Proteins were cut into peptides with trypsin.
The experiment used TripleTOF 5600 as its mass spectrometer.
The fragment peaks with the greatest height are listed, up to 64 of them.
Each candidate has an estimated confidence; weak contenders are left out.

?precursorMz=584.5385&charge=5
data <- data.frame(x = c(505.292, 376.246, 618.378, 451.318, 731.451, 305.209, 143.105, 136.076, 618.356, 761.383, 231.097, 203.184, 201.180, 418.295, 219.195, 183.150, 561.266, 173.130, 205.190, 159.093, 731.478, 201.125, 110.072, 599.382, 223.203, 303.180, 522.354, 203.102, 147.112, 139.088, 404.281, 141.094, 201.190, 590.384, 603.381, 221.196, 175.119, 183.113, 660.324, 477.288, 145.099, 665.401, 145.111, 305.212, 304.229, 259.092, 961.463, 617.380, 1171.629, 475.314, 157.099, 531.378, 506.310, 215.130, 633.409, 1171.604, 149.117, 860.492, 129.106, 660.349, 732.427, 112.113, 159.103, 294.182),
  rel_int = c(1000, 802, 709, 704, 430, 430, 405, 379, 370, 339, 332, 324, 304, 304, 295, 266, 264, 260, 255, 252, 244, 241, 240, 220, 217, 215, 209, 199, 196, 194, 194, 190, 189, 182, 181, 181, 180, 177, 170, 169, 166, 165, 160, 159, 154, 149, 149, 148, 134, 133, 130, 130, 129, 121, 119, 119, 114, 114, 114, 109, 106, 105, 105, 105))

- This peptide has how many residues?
  The peptide has 21 residues.

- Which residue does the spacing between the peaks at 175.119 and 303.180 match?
  The observed gap, 128.061, agrees with the residue mass of glutamine (Q), 128.059.

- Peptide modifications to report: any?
  Yes, this peptide has an iTRAQ 8-plex tag on the N-terminus and an iTRAQ 8-plex tag on K11.

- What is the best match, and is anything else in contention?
    [iTRAQ8plex]-AELLVTEAPSK[iTRAQ8plex]PITVTVEEQR [99%]

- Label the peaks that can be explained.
  b2 505.292; b1 376.246; b3 618.378; b4 731.451; y6 761.383; y4 561.266; y2 303.180; a3 590.384; y1 175.119; y5 660.324; a2 477.288; intact tag 305.212; y10 1171.629

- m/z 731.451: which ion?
  m/z 731.451 is due to b4, that is, the first 4 residues (AELL), charge 1+.